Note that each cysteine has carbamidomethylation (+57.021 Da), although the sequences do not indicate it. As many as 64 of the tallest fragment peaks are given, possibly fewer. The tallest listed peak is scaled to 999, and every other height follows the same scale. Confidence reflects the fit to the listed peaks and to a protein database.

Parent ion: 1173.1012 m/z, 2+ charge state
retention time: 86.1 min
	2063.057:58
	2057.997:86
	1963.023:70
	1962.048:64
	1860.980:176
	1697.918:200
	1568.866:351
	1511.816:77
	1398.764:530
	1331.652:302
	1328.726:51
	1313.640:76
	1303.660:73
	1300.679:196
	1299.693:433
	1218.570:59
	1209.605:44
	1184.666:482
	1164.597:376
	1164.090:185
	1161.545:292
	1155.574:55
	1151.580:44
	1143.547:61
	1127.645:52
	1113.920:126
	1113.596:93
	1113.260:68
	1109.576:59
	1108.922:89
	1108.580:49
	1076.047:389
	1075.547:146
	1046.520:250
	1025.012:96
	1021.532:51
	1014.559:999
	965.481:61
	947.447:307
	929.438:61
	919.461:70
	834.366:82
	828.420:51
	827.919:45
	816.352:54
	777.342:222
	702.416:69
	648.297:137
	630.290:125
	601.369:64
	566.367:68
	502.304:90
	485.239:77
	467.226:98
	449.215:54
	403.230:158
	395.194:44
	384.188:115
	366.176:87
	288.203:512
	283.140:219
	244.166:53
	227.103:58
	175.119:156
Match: PGQTTYEGIVDGLPTNTVVDLR, firm
Molecular formula: C102H165N27O36 | Calculated monoisotopic mass: 2344.1911 Da | Intensity explained: 77% | From protein: Fibronectin type-III domain-containing protein (WBGene00107389, A0A8R1UDF7) | Species: Pristionchus pacificus | Measured neutral mass: 2344.188 Da | Order not fixed by the main ion series: P1-Q3, P14-N16
Marked peaks: 175.119 = y1+, 283.140 = b3+, 288.203 = y2+, 366.176 = b4-H2O+, 384.188 = b4+, 403.230 = y3+, 467.226 = b5-H2O+, 485.239 = b5+, 502.304 = y4+, 601.369 = y5+, 630.290 = b6-H2O+, 648.297 = b6+, 702.416 = y6+, 777.342 = b7+, 816.352 = b8-H2O+, 834.366 = b8+, 929.438 = b9-H2O+, 947.447 = b9+, 1014.559 = y9+, 1046.520 = b10+, 1127.645 = y10+, 1161.545 = b11+, 1164.090 = precursor-H2O++, 1164.597 = precursor-NH3++, 1184.666 = y11+, 1218.570 = b12+, 1299.693 = y12+, 1303.660 = a13+, 1313.640 = b13-H2O+, 1331.652 = b13+, 1398.764 = y13+, 1568.866 = y15+, 1697.918 = y16+, 1860.980 = y17+, 2057.997 = b20+, 2063.057 = y19+

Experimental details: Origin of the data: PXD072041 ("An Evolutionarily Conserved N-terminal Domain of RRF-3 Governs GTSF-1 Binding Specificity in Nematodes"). Species in the dataset: Caenorhabditis briggsae and Pristionchus pacificus. Recorded for this sample: material: whole animals (gravid adults); genotype: wild type; treatment: IgG control (rabbit IgG); time: adult; extract: immunoprecipitation. Proteolytic enzyme: trypsin. The spectra come from Q Exactive Plus, and fragmentation was by HCD.